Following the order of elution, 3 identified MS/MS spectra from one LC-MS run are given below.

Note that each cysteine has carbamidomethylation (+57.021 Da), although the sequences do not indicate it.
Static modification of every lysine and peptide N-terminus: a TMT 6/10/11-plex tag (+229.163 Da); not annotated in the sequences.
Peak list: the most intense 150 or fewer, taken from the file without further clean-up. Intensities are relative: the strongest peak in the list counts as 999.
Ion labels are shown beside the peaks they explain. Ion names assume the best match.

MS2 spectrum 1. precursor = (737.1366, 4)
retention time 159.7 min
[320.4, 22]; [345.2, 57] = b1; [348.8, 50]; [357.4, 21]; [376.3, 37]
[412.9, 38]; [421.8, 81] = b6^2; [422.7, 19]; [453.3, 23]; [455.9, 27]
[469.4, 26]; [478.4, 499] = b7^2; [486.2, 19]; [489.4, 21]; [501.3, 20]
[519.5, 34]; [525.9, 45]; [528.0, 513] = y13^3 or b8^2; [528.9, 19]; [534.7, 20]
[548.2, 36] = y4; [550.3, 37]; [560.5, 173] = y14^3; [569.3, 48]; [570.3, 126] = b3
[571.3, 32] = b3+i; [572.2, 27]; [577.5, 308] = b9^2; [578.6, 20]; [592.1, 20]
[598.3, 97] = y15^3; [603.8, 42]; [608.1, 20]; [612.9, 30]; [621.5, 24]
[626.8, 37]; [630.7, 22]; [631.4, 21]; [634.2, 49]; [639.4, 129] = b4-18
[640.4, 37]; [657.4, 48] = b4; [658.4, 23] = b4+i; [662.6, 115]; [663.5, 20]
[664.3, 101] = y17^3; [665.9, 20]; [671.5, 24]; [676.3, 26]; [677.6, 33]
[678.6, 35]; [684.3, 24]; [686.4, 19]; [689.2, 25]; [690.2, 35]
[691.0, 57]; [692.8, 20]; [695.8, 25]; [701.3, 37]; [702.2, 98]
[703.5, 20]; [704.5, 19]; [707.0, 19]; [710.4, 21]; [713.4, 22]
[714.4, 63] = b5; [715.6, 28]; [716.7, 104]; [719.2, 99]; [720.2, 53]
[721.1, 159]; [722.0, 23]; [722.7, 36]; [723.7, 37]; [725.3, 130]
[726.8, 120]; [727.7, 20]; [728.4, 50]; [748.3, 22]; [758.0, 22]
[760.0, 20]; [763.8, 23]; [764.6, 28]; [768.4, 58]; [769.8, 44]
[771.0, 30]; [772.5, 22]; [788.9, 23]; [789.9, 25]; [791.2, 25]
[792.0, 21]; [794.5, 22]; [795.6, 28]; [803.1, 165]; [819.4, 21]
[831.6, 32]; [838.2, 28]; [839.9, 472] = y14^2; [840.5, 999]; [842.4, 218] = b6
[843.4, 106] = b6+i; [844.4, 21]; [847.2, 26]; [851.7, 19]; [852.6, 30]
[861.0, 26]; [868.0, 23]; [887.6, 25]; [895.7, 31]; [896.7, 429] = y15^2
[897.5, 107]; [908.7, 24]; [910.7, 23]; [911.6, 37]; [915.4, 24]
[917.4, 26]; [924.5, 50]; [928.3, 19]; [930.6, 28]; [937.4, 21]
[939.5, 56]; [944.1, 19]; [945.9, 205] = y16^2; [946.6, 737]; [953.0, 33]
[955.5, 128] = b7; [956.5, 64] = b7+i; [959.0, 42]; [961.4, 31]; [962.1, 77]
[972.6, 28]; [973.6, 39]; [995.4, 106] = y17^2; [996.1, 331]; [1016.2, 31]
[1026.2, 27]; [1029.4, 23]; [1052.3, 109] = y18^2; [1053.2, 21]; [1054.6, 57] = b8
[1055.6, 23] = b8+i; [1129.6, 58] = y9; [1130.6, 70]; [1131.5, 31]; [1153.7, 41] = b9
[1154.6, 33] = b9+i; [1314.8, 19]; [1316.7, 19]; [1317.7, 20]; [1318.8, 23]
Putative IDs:
1. DPQSGQLVVIPSDHLPHFAELMER as its M+1 isotope, 99%
Molecular formula: C128[13C]4H207N34[15N]O39S
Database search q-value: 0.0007
Neutral mass: 2944.517 Da (M+1 peak)

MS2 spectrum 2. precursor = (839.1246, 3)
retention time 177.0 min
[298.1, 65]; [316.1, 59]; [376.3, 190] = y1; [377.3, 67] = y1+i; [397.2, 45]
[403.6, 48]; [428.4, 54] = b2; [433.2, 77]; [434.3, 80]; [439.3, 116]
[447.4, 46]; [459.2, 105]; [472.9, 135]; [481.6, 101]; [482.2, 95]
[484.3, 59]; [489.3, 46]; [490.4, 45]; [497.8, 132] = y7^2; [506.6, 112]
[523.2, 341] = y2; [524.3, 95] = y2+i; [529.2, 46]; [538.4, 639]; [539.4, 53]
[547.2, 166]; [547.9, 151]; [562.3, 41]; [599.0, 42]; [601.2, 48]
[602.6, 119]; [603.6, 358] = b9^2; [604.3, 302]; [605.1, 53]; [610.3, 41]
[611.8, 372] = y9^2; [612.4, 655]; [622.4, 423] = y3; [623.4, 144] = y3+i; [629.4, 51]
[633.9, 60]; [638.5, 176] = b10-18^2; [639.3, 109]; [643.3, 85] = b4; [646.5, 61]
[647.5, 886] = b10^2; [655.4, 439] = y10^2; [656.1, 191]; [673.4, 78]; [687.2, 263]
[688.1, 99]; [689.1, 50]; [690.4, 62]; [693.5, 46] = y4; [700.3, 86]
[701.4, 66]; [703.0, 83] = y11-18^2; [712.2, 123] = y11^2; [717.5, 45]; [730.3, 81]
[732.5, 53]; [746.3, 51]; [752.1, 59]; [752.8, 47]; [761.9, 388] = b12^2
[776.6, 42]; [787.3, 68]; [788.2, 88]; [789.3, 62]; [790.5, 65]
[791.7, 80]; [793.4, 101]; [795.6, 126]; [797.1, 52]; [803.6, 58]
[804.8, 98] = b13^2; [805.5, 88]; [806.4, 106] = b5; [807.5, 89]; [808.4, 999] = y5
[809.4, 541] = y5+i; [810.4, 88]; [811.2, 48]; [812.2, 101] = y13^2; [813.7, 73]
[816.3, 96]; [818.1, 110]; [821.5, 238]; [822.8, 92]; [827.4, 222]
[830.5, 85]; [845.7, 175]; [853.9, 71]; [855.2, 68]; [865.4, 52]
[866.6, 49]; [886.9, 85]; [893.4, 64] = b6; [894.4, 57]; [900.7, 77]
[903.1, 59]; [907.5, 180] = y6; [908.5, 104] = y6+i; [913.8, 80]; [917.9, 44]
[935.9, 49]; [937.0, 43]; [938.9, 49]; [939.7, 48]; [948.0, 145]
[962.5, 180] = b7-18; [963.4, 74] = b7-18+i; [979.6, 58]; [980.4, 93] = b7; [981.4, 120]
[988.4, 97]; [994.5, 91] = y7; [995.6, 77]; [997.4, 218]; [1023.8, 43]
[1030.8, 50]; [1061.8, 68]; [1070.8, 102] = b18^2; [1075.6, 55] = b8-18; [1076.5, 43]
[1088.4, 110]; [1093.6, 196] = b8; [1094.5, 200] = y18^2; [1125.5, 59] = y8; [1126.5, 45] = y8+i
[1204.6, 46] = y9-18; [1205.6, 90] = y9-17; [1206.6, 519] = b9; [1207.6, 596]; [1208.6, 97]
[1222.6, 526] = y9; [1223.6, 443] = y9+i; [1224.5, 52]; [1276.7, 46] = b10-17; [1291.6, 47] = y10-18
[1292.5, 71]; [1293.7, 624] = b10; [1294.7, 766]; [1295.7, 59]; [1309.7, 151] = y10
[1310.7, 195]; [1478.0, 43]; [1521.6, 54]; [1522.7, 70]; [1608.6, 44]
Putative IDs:
1. VVSQYSSLLSPMSVN(deam)AVM(ox)K, 95%
Molecular formula: C105[13C]8H189N23[15N]2O34S2
Precursor mass error: +1.6 ppm
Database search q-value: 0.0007
Neutral mass: 2514.352 Da

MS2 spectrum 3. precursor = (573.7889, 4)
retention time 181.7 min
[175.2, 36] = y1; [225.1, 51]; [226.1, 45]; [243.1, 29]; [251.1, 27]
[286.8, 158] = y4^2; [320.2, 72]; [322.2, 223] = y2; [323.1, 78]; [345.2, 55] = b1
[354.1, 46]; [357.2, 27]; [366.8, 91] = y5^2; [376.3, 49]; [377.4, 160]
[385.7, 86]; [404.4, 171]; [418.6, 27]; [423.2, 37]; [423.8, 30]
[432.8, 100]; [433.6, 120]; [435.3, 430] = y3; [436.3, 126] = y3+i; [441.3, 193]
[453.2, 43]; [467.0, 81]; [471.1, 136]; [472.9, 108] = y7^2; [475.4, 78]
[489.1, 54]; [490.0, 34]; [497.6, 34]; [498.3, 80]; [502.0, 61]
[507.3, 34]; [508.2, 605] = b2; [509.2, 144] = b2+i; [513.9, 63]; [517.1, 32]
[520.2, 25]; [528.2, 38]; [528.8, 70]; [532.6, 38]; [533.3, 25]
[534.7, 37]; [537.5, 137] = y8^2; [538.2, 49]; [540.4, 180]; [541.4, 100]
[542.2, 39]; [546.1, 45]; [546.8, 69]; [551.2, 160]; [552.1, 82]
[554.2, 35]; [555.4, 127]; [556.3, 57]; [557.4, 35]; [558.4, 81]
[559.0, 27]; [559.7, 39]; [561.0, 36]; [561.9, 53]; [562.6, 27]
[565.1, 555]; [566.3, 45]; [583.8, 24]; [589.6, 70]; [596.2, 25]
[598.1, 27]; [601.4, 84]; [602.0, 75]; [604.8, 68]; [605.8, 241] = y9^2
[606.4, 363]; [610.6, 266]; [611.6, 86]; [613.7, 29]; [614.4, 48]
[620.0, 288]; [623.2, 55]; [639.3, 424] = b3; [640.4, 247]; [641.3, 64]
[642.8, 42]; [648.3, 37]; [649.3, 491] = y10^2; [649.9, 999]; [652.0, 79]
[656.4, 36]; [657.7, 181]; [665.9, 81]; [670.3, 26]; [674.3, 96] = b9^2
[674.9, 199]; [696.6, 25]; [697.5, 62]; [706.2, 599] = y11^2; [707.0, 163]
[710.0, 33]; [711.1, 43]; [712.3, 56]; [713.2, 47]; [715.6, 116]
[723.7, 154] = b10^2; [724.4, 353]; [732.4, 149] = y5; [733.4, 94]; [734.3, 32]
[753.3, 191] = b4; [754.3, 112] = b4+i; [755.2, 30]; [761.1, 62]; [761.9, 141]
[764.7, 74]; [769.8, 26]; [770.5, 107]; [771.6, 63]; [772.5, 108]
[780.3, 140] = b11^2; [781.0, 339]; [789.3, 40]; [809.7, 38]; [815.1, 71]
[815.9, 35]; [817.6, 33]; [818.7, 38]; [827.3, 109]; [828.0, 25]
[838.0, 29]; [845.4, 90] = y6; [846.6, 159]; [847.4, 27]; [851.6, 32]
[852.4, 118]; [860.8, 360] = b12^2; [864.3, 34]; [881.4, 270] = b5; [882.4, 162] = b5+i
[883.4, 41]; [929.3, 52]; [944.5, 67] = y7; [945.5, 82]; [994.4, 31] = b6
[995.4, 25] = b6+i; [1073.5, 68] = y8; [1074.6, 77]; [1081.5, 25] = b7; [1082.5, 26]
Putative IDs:
1. DYMNQLSHEVLCHIFR as its M+1 isotope, 95%
Molecular formula: C98[13C]4H156N27[15N]O28S2
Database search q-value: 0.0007
Neutral mass: 2291.126 Da (M+1 peak)

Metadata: The sample comes from Homo sapiens. The sample: run type: fraction series; strain: Jurkat; material: cells; health: T-cell acute lymphoblastic leukemia cell line; time: 4 hours; tmt channels: vehicle (DMSO) x3, ALV1 1 µM, ALV2 1 µM; fraction: 1. For digestion, trypsin was used. Tandem mass spectra were obtained on Orbitrap Fusion Lumos by means of CID fragmentation. MS2 resolution: low (0.5 m/z tolerance).